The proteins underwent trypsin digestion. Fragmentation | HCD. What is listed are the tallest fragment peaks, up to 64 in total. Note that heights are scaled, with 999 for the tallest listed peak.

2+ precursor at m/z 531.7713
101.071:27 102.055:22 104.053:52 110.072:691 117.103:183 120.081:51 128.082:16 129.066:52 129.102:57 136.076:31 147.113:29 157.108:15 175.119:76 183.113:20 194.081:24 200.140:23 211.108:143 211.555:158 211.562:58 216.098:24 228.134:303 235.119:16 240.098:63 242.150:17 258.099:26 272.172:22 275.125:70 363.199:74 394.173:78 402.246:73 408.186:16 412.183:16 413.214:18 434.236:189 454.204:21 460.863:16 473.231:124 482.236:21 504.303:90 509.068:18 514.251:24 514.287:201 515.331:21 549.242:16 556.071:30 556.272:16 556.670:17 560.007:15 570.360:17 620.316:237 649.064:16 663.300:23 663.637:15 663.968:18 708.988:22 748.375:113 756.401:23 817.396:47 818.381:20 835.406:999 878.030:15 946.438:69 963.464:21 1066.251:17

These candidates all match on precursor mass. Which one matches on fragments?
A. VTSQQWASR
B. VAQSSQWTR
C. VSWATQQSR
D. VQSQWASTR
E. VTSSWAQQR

D - VQSQWASTR. Matching b and y ions: 3 for A, 4 for B, 3 for C, 9 for D and 3 for E.

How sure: 99%
Identified fragments: [(101.071, "imm Q"), (157.108, "y1-18"), (175.119, "y1"), (200.140, "a2"), (211.108, "b2-17"), (216.098, "internal-QS"), (228.134, "b2"), (363.199, "y3"), (434.236, "y4"), (473.231, "y8-18(2+)"), (482.236, "y8(2+)"), (620.316, "y5"), (748.375, "y6"), (817.396, "y7-18"), (818.381, "y7-17"), (835.406, "y7"), (946.438, "y8-17"), (963.464, "y8")]